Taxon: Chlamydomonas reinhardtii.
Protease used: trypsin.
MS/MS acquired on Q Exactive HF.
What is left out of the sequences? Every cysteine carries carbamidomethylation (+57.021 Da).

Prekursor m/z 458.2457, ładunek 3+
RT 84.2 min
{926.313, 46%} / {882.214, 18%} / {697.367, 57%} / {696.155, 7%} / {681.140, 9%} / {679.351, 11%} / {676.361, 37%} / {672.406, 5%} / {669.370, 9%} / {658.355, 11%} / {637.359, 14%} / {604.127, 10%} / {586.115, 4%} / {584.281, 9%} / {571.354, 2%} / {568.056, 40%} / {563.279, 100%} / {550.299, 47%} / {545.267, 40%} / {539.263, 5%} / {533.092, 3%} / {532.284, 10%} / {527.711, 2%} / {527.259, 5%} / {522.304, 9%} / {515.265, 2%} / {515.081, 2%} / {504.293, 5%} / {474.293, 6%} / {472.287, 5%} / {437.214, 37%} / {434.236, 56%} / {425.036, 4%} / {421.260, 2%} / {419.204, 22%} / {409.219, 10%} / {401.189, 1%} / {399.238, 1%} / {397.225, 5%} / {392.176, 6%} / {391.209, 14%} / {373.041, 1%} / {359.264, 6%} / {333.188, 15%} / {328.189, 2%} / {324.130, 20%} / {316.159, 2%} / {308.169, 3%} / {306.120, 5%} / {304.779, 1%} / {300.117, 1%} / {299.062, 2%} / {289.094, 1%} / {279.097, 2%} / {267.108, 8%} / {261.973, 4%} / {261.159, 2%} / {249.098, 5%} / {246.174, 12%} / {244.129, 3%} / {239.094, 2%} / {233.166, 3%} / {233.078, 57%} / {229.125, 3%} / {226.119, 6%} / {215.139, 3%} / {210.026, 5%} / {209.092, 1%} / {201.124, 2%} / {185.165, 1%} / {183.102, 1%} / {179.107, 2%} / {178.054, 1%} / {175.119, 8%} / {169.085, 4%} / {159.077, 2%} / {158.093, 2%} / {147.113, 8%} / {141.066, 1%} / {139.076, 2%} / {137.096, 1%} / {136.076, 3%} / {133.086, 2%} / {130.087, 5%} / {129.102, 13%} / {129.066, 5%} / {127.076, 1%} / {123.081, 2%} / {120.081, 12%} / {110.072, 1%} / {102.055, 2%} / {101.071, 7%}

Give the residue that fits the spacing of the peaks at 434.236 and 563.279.
The gap comes to 129.043. The residue that fits is glutamate (E), residue mass 129.043.

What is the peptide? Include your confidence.
EHGLIFLETSAR
Probability: 0.99

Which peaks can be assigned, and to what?
102.055 -> a1, 110.072 -> immonium H, 120.081 -> immonium F, 141.066 -> int. SA-18, 158.093 -> y1-17, 159.077 -> int. SA, 175.119 -> y1, 233.166 -> int. IF-28, 249.098 -> b2-18, 261.159 -> int. IF, 267.108 -> b2, 306.120 -> b3-18, 308.169 -> int. HGL, 316.159 -> y3-17, 324.130 -> b3, 333.188 -> y3, 409.219 -> a4, 419.204 -> b4-18, 434.236 -> y4, 437.214 -> b4, 522.304 -> a5, 532.284 -> b5-18, 545.267 -> y5-18, 550.299 -> b5, 563.279 -> y5, 658.355 -> y6-18, 669.370 -> a6, 676.361 -> y6, 679.351 -> b6-18, 697.367 -> b6

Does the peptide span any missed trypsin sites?
No missed cleavages.

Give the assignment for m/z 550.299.
Assignment for m/z 550.299: b5, i.e. the first 5 residues (EHGLI), charge 1+.

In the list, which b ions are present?
b2, b3, b4, b5 and b6.